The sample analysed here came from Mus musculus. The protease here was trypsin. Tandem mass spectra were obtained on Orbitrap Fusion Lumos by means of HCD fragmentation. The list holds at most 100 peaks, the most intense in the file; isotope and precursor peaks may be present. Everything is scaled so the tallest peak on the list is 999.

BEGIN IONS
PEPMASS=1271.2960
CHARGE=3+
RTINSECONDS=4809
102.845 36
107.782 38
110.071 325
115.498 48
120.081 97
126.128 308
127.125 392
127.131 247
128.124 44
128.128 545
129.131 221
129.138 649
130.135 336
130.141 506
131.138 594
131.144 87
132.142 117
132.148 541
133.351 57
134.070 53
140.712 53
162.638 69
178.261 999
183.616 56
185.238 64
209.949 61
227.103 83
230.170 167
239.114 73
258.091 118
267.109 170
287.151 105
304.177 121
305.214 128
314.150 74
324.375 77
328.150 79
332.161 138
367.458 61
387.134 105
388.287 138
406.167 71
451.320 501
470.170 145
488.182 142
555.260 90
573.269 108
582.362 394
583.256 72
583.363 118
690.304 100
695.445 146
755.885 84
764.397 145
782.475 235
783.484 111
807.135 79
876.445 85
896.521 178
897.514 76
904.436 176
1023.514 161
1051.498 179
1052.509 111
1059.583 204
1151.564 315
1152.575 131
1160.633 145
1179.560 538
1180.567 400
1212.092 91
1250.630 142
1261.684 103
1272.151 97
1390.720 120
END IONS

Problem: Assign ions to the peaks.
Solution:
immonium H: 110.071
immonium F: 120.081
tag reporter: 126.128
tag reporter: 127.125
tag reporter: 127.131
tag reporter: 128.124
tag reporter: 128.128
tag reporter: 129.131
tag reporter: 129.138
tag reporter: 130.135
tag reporter: 130.141
tag reporter: 131.138
tag reporter: 131.144
tag reporter: 132.142
tag reporter: 132.148
int(PE): 227.103
int(HE-CO): 239.114
int(C[Carbamidomethyl]P): 258.091
int(HE): 267.109
b2-NH3: 287.151
b2: 304.177
tag ion: 305.214
int(PSF-H2O): 314.150
int(PET): 328.150
int(PSF): 332.161
int(C[Carbamidomethyl]PE): 387.134
y1: 451.320
int(C[Carbamidomethyl]PET): 488.182
y2: 582.362
y2 isotope: 583.363
b5: 690.304
y3: 695.445
y10-NH3++: 755.885
y10++: 764.397
y4: 782.475
y4 isotope: 783.484
y13-NH3++: 876.445
y5: 896.521
b7: 904.436
a8: 1023.514
b8: 1051.498
b8 isotope: 1052.509
y6: 1059.583
y18++: 1151.564
y7: 1160.633
b9: 1179.560
b9 isotope: 1180.567
y8: 1261.684
y9: 1390.720

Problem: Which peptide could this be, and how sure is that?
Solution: FRC[Carbamidomethyl]PETLFQPSFIGM[Oxidation]ESAGIHETTYNSIMK[TMTpro], 0.90

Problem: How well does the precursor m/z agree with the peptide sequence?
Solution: Against the calculated m/z of 1271.2866, the error is +7.4 ppm.

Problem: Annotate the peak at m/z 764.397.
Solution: m/z: 764.397 | Ion: y10++ | Description: the last 10 residues (HETTYNSIMK), charge 2+